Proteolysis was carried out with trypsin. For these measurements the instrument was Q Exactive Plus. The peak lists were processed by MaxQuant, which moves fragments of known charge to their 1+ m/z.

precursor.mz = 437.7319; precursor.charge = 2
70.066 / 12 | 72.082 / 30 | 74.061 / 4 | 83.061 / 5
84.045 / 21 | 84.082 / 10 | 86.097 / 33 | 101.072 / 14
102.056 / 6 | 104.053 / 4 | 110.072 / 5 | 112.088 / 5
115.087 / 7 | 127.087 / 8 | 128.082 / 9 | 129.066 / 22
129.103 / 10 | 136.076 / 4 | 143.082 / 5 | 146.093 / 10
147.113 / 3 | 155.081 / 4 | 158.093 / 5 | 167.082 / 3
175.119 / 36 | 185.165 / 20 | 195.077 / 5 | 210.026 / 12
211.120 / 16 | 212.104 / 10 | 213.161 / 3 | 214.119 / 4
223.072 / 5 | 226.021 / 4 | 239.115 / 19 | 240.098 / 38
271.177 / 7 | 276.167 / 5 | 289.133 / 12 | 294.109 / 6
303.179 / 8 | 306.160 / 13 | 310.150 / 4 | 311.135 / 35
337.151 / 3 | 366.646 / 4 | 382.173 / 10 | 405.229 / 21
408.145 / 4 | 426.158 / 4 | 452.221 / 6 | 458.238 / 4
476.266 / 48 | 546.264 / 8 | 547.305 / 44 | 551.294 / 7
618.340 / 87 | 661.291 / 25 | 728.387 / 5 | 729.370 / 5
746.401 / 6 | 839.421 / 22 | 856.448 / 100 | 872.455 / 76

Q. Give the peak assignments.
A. 175.119 [y1 +R] | 306.160 [y2 +M] | 405.229 [y3 +V] | 476.266 [y4 +A] | 547.305 [y5 +A] | 618.340 [y6 +A] | 746.401 [y7 +Q] | 158.093 [y1-17] | 289.133 [y2-17] | 729.370 [y7-17] | 239.115 [b2-18] | 240.098 [b2-17] | 310.150 [b3-18] | 311.135 [b3-17] | 382.173 [b4-17] | 551.294 [b6-18] | 101.072 [a1] | 115.087 [internal AA-28] | 143.082 [internal AA] | 214.119 [internal AAA] | 72.082 [imm V] | 84.045 [imm Q-17] | 104.053 [imm M] | 112.088 [imm R-17]

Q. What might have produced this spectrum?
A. QQAAAVMR
Confidence: 99%

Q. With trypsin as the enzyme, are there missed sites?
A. No site was missed.

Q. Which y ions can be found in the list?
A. y1, y2, y3, y4, y5, y6 and y7.

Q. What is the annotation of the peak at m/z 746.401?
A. The ion at m/z 746.401 is y7, corresponding to the last 7 residues (QAAAVMR), charge 1+.